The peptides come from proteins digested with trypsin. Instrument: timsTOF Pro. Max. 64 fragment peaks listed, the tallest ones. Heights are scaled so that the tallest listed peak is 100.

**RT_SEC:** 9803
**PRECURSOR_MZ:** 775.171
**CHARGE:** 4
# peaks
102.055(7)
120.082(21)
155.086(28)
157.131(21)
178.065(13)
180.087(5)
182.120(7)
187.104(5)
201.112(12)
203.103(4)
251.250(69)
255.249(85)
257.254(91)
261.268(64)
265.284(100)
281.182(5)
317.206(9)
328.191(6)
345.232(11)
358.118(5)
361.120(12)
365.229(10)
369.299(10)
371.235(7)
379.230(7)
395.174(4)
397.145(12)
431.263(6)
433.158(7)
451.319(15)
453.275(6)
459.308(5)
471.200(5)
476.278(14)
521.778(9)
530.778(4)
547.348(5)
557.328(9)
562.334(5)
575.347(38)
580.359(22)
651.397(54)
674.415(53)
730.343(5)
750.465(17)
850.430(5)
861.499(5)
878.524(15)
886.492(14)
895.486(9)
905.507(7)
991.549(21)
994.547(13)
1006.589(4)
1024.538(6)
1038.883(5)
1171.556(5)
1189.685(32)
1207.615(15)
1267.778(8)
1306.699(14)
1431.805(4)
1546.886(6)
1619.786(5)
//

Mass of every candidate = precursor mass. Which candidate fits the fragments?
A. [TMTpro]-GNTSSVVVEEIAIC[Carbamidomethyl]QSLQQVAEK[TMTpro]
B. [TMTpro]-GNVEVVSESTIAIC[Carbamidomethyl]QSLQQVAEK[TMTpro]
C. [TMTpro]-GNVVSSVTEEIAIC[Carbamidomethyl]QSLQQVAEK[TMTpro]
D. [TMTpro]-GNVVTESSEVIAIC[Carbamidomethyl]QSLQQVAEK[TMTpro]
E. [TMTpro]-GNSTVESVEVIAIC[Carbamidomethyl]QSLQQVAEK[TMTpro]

D

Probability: 0.99
What each peak is:
ion	m/z
imm(E)	102.055
internal-ESSE	433.158
y1	451.319
b2	476.278
a3	547.348
b3-H2O	557.328
b3	575.347
y2	580.359
y3	651.397
b4	674.415
y4	750.465
y5-NH3	861.499
y5	878.524
b6-H2O	886.492
b7	991.549
y6	1006.589
y8-NH3	1189.685
b9	1207.615
b10	1306.699